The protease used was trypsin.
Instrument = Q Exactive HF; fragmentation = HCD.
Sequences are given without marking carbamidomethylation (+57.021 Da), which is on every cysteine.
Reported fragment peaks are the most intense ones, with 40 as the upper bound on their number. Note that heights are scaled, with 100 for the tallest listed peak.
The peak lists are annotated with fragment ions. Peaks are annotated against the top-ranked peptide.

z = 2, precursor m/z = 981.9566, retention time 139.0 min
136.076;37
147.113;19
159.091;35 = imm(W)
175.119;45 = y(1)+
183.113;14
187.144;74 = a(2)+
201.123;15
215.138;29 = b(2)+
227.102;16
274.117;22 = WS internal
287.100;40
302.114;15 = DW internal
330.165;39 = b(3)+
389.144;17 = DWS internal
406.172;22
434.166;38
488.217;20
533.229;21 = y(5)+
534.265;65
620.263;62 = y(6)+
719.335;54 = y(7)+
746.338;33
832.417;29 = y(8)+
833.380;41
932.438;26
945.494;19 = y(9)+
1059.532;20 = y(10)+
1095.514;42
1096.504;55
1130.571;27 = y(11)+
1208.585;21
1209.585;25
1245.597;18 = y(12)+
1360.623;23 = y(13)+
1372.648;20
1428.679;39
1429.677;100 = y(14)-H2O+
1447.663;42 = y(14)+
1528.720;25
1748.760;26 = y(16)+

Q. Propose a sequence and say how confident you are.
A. {"TIDWSDDANLLVSGGEDR": "99%"}

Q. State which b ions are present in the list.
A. b2 and b3.

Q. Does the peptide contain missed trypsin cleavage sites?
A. No.

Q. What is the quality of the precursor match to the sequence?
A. +1.0 ppm, based on a calculated m/z of 981.9556.

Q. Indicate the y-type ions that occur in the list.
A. y1, y5, y6, y7, y8, y9, y10, y11, y12, y13, y14 and y16.